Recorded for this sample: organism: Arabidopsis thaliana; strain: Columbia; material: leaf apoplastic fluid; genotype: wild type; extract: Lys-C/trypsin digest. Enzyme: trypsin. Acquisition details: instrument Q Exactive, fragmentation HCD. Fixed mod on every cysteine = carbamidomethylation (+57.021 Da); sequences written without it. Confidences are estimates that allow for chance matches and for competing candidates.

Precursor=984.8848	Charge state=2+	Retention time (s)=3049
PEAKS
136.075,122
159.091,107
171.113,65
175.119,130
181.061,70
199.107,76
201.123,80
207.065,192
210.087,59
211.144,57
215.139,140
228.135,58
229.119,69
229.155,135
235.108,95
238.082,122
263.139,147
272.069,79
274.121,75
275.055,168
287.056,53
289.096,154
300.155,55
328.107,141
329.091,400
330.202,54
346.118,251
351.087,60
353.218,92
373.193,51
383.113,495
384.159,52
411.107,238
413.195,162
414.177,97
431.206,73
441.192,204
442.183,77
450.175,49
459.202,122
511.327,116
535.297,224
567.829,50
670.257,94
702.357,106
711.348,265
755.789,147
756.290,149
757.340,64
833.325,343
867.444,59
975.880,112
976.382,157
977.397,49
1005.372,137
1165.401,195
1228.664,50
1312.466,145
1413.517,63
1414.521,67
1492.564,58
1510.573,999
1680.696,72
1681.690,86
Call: QCGLPTFCGDYGYCDR
Probability: 99%
Formula: C82H117N23O28S3; Calculated mass: 1967.7601 Da; Precursor mass error: -2.5 ppm; Explained intensity: 53%; Bond coverage: 11 of 15; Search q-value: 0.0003; Residues whose order the peaks leave open: Q1-C2, G9-D10, G12-Y13, C14-D15
Peak identities:
136.075 → imm Y
171.113 → int. GL
175.119 → y1
199.107 → int. PT
211.144 → int. LP
272.069 → b2-NH3
289.096 → b2
328.107 → b3-H2O
329.091 → b3-NH3
346.118 → b3
431.206 → a4
441.192 → b4-H2O
450.175 → y3
459.202 → b4
670.257 → y5
755.789 → y12++
756.290 → y12++ isotope
833.325 → y6
975.880 → prec-H2O++
976.382 → prec-NH3++
1005.372 → y8
1165.401 → y9
1312.466 → y10
1413.517 → y11
1414.521 → y11 isotope
1492.564 → y12-H2O
1510.573 → y12